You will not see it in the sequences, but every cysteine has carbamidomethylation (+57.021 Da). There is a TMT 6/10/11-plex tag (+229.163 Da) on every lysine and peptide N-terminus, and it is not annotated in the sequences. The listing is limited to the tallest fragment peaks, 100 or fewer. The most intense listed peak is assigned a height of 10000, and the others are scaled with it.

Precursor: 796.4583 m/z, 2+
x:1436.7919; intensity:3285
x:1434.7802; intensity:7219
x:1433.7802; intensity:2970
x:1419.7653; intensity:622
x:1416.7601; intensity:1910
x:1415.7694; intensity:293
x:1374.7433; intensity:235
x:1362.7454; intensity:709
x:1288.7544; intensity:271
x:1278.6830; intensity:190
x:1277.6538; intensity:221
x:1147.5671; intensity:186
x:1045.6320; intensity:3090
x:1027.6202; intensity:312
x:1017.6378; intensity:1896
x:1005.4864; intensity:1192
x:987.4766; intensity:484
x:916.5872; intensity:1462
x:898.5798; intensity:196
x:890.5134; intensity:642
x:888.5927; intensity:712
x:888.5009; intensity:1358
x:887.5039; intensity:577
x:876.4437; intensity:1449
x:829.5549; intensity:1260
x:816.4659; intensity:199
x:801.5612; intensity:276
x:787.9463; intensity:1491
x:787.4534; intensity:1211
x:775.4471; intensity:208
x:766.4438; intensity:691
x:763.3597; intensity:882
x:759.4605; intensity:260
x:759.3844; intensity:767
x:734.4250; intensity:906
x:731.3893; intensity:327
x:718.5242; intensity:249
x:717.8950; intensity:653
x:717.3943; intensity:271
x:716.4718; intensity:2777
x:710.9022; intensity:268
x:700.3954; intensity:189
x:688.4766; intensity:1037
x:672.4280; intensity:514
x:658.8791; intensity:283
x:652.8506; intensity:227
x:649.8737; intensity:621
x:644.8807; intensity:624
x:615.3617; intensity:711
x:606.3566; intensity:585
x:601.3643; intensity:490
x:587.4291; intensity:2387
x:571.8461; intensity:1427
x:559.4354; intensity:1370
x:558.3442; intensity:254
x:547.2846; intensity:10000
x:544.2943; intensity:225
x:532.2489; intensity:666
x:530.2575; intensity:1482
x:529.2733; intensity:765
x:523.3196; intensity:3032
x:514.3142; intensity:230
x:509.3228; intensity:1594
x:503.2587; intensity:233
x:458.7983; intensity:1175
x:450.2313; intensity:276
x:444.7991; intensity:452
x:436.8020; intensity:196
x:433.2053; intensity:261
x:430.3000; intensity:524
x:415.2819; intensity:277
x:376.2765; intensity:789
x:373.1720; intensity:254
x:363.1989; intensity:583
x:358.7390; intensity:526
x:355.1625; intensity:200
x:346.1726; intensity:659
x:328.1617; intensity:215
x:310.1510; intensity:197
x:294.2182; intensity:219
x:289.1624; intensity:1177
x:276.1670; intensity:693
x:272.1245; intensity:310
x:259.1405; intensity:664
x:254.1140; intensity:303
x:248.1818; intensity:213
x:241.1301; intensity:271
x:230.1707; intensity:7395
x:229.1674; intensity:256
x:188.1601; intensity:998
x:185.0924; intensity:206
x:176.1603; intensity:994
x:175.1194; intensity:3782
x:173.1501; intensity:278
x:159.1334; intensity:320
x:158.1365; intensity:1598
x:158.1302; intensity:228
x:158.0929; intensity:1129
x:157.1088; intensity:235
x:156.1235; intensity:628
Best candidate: KELSEPSSTR
Certainty: high, 99%
Explained intensity: 59%
Backbone bonds with an ion: 9 of 9
Protein: Carbamoyl-phosphate synthase [ammonia], mitochondrial (Cps1, Q8C196)
Position in protein: 841-850
Species: Mus musculus
Stretches of unproven order: none
Explained peaks: 157.11 -> y1-18, 158.09 -> y1-17, 175.12 -> y1, 185.09 -> int PS, 230.17 -> whole tag, 254.11 -> int PSS-18, 259.14 -> y2-17, 272.12 -> int PSS, 276.17 -> y2, 346.17 -> y3-17, 363.20 -> y3, 373.17 -> int PSST, 433.21 -> y4-17, 450.23 -> y4, 514.31 -> b5-18^2, 523.32 -> b5^2, 529.27 -> y5-18, 530.26 -> y5-17, 547.28 -> y5, 559.44 -> a1, 571.85 -> b6^2, 587.43 -> b1, 606.36 -> b7-18^2, 615.36 -> b7^2, 649.87 -> b8-18^2, 658.88 -> b8^2, 688.48 -> a2, 700.40 -> b9-18^2, 716.47 -> b2, 763.36 -> y7, 787.45 -> p-18^2, 787.95 -> p-17^2, 801.56 -> a3, 829.55 -> b3, 876.44 -> y8, 888.59 -> a4, 898.58 -> b4-18, 916.59 -> b4, 987.48 -> y9-18, 1005.49 -> y9, 1017.64 -> a5, 1027.62 -> b5-18, 1045.63 -> b5

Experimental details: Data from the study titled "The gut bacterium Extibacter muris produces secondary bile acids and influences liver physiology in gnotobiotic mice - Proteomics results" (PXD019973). Organism(s): Mus musculus. Mice were colonized from birth with the minimal microbiota Oligo-MM with or without Extibacter muris and fed a low-fat or high-fat diet for eight weeks. Liver proteomes were measured by TMT-labelled untargeted proteomics to assess the effect of E. muris colonization. Sample conditions: material: liver. Proteins were digested with trypsin. Instrument used: Q Exactive HF.